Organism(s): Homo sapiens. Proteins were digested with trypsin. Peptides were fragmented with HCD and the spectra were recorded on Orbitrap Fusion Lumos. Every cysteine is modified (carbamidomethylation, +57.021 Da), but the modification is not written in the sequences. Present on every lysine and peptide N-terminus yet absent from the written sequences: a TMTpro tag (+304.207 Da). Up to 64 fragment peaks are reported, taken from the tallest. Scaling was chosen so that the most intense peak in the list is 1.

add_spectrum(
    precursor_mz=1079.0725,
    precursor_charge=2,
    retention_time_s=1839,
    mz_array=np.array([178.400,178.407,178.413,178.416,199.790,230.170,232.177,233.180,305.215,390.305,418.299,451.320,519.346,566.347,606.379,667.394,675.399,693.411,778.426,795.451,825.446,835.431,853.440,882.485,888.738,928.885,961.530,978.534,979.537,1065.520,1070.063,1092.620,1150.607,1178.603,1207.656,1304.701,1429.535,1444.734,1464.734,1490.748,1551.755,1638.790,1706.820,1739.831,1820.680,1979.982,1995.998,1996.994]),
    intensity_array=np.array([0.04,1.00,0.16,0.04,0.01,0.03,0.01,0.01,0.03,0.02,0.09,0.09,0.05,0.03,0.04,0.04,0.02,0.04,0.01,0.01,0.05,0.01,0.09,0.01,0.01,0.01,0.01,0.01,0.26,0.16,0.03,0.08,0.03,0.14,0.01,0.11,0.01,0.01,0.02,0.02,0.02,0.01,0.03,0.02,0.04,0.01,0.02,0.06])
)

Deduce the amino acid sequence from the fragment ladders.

The precursor at m/z 1079.0725 with charge 2+ has a neutral mass of 2156.130 Da.

Reading from the C-terminal end, the y series starts at water plus a proton (19.018):
y1 451.320: +432.302 = K(+304.21)
y2 566.347: +115.027 = D
y3 667.394: +101.047 = T
y4 795.451: +128.057 = Q
y5 882.485: +87.034 = S
y6 979.537: +97.052 = P
y7 1092.620: +113.083 = L/I
y8 1207.656: +115.036 = D
y9 1304.701: +97.045 = P
y10 1464.734: +160.033 = C(+57.02)
y11 1551.755: +87.021 = S
y12 1638.790: +87.035 = S
y13 1739.831: +101.041 = T
Intact peptide (MH+) less the final y ion: 417.31 = L/I with the terminal +304.21

In the b series, reading runs from the N-terminus and begins at a proton (1.007):
b1 418.299: +417.292 = L/I with the terminal +304.21
b2 519.346: +101.047 = T
b3 606.379: +87.033 = S
b4 693.411: +87.032 = S
b5 853.440: +160.029 = C(+57.02)
b7 1065.520: +212.080 = maybe D + P; order not shown
b8 1178.603: +113.083 = L/I
b 1490.748: +312.145 = a gap (residues unknown)
b 1706.820: +216.072 = maybe D + T, or E + S; order not shown
Difference between MH+ less water and the last b ion: 432.31 = K(+304.21)

Calculated mass 2156.128 Da; matched peptide LTSSCPDLPSQTDK. The masses do not tell L from I, so that choice is not read from the ladders.

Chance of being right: 99%
Ion assignments: tag ion (305.215) | a1 (390.305) | b1 (418.299) | y1 (451.320) | b2 (519.346) | y2 (566.347) | b3 (606.379) | y3 (667.394) | b4-H2O (675.399) | b4 (693.411) | y4-NH3 (778.426) | y4 (795.451) | a5 (825.446) | b5-H2O (835.431) | b5 (853.440) | y5 (882.485) | y6-H2O (961.530) | y6 (979.537) | b7 (1065.520) | p-H2O^2 (1070.063) | y7 (1092.620) | a8 (1150.607) | b8 (1178.603) | y8 (1207.656) | y9 (1304.701) | y10 (1464.734) | b11 (1490.748) | y11 (1551.755) | y12 (1638.790) | b13 (1706.820) | y13 (1739.831)